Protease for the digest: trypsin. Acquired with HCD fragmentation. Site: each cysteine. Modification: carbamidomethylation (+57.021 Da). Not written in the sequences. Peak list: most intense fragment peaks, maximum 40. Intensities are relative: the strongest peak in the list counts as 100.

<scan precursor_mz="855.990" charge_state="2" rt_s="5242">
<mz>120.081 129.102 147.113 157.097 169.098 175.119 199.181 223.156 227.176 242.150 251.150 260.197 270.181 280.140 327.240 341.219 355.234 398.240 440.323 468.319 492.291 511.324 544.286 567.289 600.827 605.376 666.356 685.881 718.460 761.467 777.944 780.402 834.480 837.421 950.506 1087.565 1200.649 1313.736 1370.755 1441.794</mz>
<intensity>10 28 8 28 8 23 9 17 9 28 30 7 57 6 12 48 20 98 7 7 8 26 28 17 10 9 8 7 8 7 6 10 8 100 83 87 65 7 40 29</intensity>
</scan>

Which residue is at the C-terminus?
Arginine, symbol R.

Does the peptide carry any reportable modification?
Yes. On the peptide: carbamylation on the N-terminus.

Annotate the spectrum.
837.421 [y8] | 398.240 [b4] | 1087.565 [y10] | 950.506 [y9] | 1200.649 [y11] | 270.181 [b2] | 341.219 [b3] | 1370.755 [y13] | 251.150 [internal LH] | 1441.794 [y14] | 157.097 [b1] | 242.150 [internal LAG] | 129.102 [a1] | 544.286 [y10++] | 511.324 [b5] | 175.119 [y1] | 355.234 [internal LAGI] | 567.289 [y5] | 223.156 [internal LH-CO] | 780.402 [y7] | 120.081 [F immonium] | 600.827 [y11++] | 227.176 [internal IL] | 199.181 [internal IL-CO] | 666.356 [y6] | 761.467 [b7] | 1313.736 [y12] | 685.881 [y13++] | 777.944 [y15++]

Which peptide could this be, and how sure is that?
#1 (+43.01)-ILAGILHLGNVGFTSR (99%)

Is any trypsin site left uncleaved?
Zero missed sites.

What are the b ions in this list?
b1, b2, b3, b4, b5 and b7.

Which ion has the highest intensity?
The peak at m/z 837.421 is the ion y8, which here means the last 8 residues (GNVGFTSR), charge 1+.